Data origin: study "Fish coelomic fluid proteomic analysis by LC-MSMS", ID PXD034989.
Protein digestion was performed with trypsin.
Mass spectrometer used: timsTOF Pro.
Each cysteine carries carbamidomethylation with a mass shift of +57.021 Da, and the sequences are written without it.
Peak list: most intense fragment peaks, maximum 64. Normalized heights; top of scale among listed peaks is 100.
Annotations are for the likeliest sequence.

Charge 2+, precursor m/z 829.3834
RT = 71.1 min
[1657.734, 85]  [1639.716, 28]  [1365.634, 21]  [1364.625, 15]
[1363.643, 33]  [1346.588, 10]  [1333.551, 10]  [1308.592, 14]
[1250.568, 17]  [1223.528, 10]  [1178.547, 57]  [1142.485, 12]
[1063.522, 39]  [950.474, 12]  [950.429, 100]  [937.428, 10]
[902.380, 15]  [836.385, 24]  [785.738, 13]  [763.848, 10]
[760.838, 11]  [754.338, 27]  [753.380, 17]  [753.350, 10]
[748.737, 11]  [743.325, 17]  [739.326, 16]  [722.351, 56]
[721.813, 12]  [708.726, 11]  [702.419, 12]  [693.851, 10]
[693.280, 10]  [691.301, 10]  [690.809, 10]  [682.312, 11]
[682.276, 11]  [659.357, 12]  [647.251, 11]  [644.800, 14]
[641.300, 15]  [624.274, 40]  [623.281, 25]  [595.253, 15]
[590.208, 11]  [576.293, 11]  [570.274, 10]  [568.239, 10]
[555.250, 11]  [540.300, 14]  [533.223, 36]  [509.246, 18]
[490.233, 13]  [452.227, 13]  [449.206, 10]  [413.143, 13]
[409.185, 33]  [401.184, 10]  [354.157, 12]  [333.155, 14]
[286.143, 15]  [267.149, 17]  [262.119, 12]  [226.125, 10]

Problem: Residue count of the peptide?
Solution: It contains 14 residues.

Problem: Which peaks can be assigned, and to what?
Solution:
  623.28 y(5)
  722.35 y(6)
  836.39 y(7)
  950.43 y(8)
  1063.52 y(9)
  1178.55 y(10)
  1363.64 y(12)
  682.31 y(12)++
  409.19 b(3)
  595.25 b(5)
  490.23 y(4)-H2O
  1346.59 y(12)-NH3
  691.30 b(6)-NH3
  267.15 a(2)
  333.16 FNA internal

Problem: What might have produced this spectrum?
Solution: FFNADINNVDFADR [0.99]